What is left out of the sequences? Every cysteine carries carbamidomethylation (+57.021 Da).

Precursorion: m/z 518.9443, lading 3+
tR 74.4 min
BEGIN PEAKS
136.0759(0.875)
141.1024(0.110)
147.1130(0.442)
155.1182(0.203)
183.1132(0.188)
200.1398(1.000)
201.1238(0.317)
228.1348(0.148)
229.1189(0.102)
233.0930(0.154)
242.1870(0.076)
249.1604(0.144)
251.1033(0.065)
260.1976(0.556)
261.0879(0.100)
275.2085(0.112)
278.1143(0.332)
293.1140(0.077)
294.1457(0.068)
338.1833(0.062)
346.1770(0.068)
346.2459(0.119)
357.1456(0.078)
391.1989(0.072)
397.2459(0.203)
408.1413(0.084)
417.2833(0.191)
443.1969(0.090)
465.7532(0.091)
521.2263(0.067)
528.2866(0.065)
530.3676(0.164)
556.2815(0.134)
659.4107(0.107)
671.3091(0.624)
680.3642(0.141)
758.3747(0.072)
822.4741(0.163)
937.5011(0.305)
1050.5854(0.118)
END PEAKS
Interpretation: NIYNIDYELAAKK, probability 99%
Mods: none
Precursor error: +1.4 ppm
Matched intensity: 59%
Bond coverage: 11 of 12
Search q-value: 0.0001
Organism: Fusobacterium nucleatum
Residues the ladder does not order: N1-I2
Labelled peaks:
200.1398,a2
136.0759,imm Y
147.1130,y1
278.1143,int(YN)
201.1238,int(ID-CO)
937.5011,y8
417.2833,y4
530.3676,y5
822.4741,y7
228.1348,b2
346.2459,y3
1050.5854,y9
275.2085,y2
659.4107,y6
229.1189,int(ID)
408.1413,int(DYE)
293.1140,int(YE)
391.1989,b3
521.2263,int(IDYE)

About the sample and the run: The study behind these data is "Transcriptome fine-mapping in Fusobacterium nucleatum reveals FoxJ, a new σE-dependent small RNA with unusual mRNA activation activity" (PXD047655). The sample was obtained from Fusobacterium nucleatum subsp. nucleatum ATCC 23726. The sample: strain: ATCC 23726; material: cells; genome: NZ_CP028109.1. Proteolysis was carried out with trypsin. Measured on Orbitrap Fusion (HCD).